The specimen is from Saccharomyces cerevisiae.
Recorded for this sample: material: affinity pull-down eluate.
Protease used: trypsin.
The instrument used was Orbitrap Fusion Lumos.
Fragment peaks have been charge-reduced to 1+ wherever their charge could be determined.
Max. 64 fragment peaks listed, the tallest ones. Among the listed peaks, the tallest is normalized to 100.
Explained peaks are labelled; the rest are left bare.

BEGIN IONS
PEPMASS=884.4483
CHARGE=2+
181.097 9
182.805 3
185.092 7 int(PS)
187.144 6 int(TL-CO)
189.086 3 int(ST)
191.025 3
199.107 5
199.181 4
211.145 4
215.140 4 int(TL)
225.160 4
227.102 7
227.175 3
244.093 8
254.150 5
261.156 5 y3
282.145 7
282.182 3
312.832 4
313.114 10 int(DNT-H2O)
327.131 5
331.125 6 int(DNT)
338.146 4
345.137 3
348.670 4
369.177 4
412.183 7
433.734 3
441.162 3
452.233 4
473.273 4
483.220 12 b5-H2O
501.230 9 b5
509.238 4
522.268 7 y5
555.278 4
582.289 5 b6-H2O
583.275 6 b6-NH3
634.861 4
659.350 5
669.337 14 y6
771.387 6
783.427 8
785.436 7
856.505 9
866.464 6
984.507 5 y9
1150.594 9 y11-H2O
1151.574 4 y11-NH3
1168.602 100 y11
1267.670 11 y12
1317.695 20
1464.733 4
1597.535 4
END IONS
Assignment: AVDNTVPSTTLFNFGGK (90%)
PTMs: none | Calculated mass: 1766.8839 Da | Explained intensity: 54% | Backbone bonds with an ion: 6 of 16 | Protein: Nucleoporin NUP1 (NUP1, P20676) | Taxon: Saccharomyces cerevisiae | Order taken from the database: A1-T5, P7-S8, T9-L11, N13-F14, G15-K17